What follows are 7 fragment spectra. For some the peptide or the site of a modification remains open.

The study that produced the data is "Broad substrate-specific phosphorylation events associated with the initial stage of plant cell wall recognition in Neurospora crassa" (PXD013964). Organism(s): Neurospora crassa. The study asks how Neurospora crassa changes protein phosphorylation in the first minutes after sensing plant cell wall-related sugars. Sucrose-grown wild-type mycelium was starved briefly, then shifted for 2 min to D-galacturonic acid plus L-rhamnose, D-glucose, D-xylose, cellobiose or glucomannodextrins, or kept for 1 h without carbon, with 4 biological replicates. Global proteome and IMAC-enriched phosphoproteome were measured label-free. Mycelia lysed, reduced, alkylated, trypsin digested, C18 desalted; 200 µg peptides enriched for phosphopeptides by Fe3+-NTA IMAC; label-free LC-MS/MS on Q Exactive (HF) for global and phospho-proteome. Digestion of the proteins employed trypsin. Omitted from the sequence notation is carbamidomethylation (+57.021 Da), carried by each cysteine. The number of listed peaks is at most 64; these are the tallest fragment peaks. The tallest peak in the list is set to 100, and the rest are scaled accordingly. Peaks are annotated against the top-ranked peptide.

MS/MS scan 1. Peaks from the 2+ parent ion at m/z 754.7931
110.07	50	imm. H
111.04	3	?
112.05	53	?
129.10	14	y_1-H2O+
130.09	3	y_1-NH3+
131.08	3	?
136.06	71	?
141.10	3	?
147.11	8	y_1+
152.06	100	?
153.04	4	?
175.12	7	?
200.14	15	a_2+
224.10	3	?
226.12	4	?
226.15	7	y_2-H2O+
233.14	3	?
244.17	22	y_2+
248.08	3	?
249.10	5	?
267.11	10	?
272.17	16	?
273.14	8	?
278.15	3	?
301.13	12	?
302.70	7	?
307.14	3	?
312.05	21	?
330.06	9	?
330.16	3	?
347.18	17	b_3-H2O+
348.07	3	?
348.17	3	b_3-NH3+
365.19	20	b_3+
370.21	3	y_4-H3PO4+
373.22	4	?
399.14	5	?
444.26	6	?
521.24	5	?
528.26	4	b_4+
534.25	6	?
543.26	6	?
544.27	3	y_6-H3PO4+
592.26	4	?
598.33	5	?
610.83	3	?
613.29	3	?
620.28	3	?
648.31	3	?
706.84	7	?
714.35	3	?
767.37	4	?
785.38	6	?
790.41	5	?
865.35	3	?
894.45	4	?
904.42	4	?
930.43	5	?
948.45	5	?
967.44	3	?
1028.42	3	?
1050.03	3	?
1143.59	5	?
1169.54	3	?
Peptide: NIHYAT[Phospho]SSSGS[Phospho]PK
Match probability: 35%
Not ruled out: NIHYATS[Phospho]SSGS[Phospho]PK (30%); NIHY[Phospho]ATSSSGS[Phospho]PK (5%); NIHYAT[Phospho]SSS[Phospho]GSPK (5%)

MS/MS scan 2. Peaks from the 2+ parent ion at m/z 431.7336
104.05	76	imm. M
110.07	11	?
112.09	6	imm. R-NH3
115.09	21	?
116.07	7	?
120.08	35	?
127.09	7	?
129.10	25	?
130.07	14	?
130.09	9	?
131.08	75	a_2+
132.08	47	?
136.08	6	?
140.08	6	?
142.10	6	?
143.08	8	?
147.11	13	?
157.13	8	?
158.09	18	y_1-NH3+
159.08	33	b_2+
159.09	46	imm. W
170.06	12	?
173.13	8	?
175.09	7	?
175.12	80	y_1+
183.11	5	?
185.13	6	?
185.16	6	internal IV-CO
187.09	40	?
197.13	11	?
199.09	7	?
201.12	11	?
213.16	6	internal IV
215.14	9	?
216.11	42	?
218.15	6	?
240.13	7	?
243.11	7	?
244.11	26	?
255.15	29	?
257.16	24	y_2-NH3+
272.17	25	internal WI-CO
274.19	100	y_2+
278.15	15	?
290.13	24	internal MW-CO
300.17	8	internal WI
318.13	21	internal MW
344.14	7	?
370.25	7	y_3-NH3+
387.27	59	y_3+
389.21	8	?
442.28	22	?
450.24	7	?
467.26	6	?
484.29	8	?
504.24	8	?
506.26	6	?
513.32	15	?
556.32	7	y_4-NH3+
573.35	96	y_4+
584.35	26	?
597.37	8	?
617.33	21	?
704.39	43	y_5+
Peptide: SAMWIVR
Match probability: 99%
Modified residues: none | Bonds covered: 5 of 6 | Order not fixed by the main ion series: S1-A2

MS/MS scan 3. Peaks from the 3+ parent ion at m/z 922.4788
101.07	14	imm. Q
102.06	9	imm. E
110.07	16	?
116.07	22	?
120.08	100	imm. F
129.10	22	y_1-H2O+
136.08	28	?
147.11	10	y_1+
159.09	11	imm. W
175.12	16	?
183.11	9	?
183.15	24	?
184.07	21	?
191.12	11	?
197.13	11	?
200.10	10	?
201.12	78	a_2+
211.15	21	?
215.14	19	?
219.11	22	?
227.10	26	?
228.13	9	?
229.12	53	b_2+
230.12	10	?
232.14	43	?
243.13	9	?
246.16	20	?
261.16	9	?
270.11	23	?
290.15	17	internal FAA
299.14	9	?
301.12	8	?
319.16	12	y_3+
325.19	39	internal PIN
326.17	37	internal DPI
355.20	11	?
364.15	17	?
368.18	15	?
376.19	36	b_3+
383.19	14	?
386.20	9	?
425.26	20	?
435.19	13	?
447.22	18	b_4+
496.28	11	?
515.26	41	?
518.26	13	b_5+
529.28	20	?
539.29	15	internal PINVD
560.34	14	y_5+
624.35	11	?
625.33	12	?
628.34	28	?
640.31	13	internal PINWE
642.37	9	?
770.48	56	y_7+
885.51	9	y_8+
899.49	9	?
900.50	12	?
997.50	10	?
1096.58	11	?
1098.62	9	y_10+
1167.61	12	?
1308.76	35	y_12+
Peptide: DIFAAAQTPINWEPINVDPILKDGK
Match probability: 90%
Modified residues: none | Bonds covered: 11 of 24 | Order not fixed by the main ion series: D1-I2, A6-E13, P14-I15, N16-V17, P19-I20, L21-K22, D23-G24

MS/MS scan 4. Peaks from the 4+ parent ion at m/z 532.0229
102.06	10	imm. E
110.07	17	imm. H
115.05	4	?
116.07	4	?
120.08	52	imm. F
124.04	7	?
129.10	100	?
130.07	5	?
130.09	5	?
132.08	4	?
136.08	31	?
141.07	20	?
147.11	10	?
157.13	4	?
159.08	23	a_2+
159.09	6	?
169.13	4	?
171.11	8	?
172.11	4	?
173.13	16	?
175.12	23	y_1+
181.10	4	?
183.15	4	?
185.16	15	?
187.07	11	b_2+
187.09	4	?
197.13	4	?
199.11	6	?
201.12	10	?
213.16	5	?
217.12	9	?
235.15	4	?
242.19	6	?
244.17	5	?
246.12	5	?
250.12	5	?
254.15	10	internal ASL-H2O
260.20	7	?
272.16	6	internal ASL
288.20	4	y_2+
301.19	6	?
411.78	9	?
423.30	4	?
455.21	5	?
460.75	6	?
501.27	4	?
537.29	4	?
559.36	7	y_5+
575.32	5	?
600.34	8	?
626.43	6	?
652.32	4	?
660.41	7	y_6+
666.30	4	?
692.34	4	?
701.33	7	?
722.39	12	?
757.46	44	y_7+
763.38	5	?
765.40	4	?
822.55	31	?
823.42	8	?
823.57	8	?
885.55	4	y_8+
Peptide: GEFGPHANDDSIKPTASLIR
Match probability: 90%
Modified residues: none | Bonds covered: 7 of 19 | Order not fixed by the main ion series: G1-E2, F3-I12, A16-L18

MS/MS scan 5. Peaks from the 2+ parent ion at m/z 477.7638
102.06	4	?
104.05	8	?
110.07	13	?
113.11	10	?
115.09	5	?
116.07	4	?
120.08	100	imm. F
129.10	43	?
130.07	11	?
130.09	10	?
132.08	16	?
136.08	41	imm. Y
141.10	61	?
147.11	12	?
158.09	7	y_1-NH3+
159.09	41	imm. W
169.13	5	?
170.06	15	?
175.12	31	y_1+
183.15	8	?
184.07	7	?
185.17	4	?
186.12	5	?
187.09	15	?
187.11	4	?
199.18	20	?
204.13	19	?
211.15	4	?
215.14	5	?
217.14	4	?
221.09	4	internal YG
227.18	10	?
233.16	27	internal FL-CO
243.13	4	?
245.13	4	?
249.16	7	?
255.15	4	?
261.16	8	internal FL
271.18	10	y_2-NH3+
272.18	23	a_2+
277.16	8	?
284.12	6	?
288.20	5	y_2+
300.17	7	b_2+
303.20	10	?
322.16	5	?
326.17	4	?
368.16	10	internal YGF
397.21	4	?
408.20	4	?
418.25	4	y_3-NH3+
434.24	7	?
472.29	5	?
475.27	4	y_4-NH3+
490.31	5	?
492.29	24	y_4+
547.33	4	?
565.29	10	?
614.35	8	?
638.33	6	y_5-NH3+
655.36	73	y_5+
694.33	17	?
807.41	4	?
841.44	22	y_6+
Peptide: IWYGFLR
Match probability: 99%
Modified residues: none | Bonds covered: 5 of 6 | Order not fixed by the main ion series: G4-F5

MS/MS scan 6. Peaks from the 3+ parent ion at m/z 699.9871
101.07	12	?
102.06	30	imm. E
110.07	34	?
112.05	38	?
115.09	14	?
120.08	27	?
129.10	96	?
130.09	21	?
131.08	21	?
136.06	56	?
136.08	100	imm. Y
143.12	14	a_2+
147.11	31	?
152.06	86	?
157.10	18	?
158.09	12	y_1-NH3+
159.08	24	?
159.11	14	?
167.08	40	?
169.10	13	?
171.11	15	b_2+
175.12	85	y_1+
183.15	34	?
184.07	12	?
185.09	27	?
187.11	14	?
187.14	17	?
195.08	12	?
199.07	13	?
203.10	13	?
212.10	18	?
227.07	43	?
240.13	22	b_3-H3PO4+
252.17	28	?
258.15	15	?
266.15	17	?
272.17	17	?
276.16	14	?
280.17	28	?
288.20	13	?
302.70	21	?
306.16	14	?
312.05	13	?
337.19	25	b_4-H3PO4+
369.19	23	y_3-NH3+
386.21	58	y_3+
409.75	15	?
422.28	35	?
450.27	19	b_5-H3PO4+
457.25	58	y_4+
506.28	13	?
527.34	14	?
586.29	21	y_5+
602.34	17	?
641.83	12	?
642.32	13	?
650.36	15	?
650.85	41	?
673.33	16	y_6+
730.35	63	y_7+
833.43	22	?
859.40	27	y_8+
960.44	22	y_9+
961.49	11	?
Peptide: GLS[Phospho]PIPSVSGYTEGSEAPNR
Match probability: 35%
Not ruled out: GLSPIPSVS[Phospho]GYTEGSEAPNR (30%); GLSPIPS[Phospho]VSGYTEGSEAPNR (25%); GLSPIPSVSGY[Phospho]TEGSEAPNR (5%)

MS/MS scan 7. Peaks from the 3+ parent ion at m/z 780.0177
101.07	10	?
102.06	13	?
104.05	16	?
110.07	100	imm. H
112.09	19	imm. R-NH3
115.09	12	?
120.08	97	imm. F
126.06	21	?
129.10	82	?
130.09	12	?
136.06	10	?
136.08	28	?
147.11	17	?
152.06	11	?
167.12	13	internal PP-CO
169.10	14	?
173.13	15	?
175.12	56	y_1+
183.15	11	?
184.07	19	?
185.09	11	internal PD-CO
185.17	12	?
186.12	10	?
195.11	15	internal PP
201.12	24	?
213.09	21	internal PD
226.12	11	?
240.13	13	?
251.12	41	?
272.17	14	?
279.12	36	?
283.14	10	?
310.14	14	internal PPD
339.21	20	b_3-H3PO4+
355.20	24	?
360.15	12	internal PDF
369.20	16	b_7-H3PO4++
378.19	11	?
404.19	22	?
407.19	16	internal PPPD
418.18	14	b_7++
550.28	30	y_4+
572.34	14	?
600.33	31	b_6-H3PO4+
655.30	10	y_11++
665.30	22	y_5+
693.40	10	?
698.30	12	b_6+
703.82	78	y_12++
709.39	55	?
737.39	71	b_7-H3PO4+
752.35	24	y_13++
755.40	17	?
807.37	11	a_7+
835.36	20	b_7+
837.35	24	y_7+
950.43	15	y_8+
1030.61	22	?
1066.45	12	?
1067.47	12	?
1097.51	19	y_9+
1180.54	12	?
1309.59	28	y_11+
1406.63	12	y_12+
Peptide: RLS[Phospho]GGFHPPPDFLGDDFNNR
Match probability: 99%
Modified residues: phosphorylation on S3 | Bonds covered: 10 of 19 | Order not fixed by the main ion series: R1-F6, P10-D11, G14-D15, F17-N19